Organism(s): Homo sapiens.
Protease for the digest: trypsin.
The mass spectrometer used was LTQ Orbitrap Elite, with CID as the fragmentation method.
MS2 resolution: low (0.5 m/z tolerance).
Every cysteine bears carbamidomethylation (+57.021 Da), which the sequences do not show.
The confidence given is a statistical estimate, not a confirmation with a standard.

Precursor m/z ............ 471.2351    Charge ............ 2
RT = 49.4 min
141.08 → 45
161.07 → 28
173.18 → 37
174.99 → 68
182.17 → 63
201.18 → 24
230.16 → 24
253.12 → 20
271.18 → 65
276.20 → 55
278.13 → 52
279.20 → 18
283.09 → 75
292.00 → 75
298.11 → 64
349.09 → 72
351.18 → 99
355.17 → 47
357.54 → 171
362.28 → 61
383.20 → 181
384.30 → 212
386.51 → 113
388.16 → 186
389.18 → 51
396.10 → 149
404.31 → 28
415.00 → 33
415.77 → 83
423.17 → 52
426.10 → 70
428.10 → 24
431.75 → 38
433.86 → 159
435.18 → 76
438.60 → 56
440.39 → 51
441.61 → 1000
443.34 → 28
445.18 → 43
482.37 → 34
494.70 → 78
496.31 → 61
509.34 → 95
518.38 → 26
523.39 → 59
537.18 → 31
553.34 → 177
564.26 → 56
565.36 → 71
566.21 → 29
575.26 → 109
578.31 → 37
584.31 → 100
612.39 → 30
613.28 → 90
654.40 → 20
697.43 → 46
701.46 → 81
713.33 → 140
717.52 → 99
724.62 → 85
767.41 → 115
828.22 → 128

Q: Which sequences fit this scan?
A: IDCGIHAR - 99%

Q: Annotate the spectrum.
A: a2 = 201.18 | y3 = 383.20 | b7++ = 384.30 | b3 = 389.18 | b4-H2O = 428.10 | y4 = 496.31 | y5 = 553.34 | y6 = 713.33 | b7 = 767.41

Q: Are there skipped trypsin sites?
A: None were missed.

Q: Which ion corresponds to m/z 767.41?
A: Peak at m/z 767.41, assigned b7: the first 7 residues (IDCGIHA), charge 1+.